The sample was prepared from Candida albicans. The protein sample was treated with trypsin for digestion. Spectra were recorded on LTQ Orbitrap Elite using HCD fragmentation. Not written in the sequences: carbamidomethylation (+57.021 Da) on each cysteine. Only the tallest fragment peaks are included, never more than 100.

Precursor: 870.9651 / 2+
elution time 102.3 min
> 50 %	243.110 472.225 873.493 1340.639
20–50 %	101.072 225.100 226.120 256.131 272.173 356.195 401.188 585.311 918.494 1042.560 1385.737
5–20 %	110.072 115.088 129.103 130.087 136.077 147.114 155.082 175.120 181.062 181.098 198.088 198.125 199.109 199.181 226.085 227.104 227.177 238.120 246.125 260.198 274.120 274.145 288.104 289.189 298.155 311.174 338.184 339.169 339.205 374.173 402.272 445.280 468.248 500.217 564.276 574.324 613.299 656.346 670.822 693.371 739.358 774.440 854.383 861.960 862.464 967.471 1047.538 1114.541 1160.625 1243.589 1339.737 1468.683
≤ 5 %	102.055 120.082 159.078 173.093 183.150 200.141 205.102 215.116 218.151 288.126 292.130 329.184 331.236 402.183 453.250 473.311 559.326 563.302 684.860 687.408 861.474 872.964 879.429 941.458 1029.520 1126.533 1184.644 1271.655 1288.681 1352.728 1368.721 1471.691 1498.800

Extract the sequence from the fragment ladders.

For the precursor at m/z 870.9651 in charge state 2+, the neutral mass is 1739.916 Da.

y series, reading in from the C-terminus, initial value water plus a proton (19.018):
y1 147.114: +128.096 = K
y2 260.198: +113.084 = L/I
y3 331.236: +71.038 = A
y4 445.280: +114.044 = N
y5 574.324: +129.044 = E
y6 687.408: +113.084 = L/I
y7 774.440: +87.032 = S
y8 861.474: +87.034 = S
y9 918.494: +57.020 = G
y10 1047.538: +129.044 = E
y11 1160.625: +113.087 = L/I
y12 1288.681: +128.056 = Q
y13 1385.737: +97.056 = P
From the final y ion to the whole peptide (MH+): 355.19 = unidentified residues

b-ion series, N-terminus onward, starting at 1.007 (a proton):
b2 243.110: +242.103 = a gap that could be N + Q
b3 356.195: +113.085 = L/I
b4 453.250: +97.055 = P

Combined: [gap 242.103]LPQLEGSSLENALK. These steps give only the mass of each gap. Read L as L or I.

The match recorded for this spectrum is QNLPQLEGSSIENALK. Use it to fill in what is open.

242.103 Da is QN, whose residues add up to 242.102.
Whole peptide: calculated 1739.905 Da, measured 1739.916.

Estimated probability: 0.99
Interpreted peaks: 147.114: y1+ +K | 260.198: y2+ +L | 331.236: y3+ +A | 445.280: y4+ +N | 574.324: y5+ +E | 687.408: y6+ +I | 774.440: y7+ +S | 861.474: y8+ +S | 918.494: y9+ +G | 1047.538: y10+ +E | 1160.625: y11+ +L | 1288.681: y12+ +Q | 1385.737: y13+ +P | 693.371: y13++ | 243.110: b2+ +QN | 356.195: b3+ +L | 453.250: b4+ +P | 129.103: y1-H2O+ | 130.087: y1-NH3+ | 1029.520: y10-H2O+ | 1271.655: y12-NH3+ | 1368.721: y13-NH3+ | 684.860: y13-NH3++ | 225.100: b2-H2O+ | 226.085: b2-NH3+ | 338.184: b3-H2O+ | 339.169: b3-NH3+ | 563.302: b5-H2O+ | 564.276: b5-NH3+ | 101.072: a1+ | 215.116: a2+ | 861.960: prec-H2O++ | 339.205: int. LPQ | 468.248: int. PQLE | 102.055: E immonium | 862.464: prec-H2O++ isotope